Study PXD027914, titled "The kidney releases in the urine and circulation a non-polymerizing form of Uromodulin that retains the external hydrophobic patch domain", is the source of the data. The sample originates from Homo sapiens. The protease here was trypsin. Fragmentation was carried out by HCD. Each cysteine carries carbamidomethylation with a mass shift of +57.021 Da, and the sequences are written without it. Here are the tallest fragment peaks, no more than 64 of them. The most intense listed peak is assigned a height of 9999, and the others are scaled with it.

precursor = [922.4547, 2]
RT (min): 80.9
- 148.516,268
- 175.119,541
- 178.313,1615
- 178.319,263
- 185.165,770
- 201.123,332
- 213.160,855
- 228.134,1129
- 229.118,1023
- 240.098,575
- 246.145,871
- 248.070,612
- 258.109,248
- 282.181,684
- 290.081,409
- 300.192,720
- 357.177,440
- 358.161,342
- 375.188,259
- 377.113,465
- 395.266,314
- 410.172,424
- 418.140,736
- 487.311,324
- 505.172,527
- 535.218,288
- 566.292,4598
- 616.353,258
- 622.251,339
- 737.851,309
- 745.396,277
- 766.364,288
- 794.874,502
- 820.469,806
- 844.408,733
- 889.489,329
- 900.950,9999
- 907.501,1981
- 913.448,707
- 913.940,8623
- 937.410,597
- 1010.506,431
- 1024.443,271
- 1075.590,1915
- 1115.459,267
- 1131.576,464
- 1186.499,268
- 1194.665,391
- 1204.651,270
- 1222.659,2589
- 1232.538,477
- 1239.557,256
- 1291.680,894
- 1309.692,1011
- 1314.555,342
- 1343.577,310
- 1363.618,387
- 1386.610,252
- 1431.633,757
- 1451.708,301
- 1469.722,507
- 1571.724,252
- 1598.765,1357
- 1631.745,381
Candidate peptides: {"VLSIAQAHSPAFSCEQV": "confident, 99%"}
PTMs: only the fixed ones
Elemental formula: C80H126N22O26S
Precursor mass error: +0.8 ppm
Cleavages seen: 11 of 16
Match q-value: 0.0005
Protein match: Monocyte differentiation antigen CD14 (CD14, P08571)
Cleavage: one end was not made by the enzyme
Fragment assignments: precursor-NH3 2+ = 913.940; b12 = 1222.659; b9 = 907.501; b11 = 1075.590; b15 = 1598.765; y2-H2O = 228.134; y2-NH3 = 229.118; b13 = 1309.692; b13-H2O = 1291.680; y2 = 246.145; b2 = 213.160; b8 = 820.469; a2 = 185.165; y13 = 1431.633; int(CEQ) = 418.140; b3 = 300.192; precursor-H2O 2+ = 913.448; b3-H2O = 282.181; int(SC) = 248.070; y8 = 937.410; int(EQ-H2O) = 240.098; int(SCEQ) = 505.172; b14 = 1469.722; y11 = 1232.538; int(SCE) = 377.113; y3-H2O = 357.177; int(CE) = 290.081; a12 = 1194.665; y15 = 1631.745; y3-NH3 = 358.161; y5 = 622.251; int(LS) = 201.123; b9-H2O = 889.489; b4-H2O = 395.266; y12-NH3 = 1343.577; b14-H2O = 1451.708; y4 = 535.218; y9 = 1024.443; b12-H2O = 1204.651; y3 = 375.188; int(EQ) = 258.109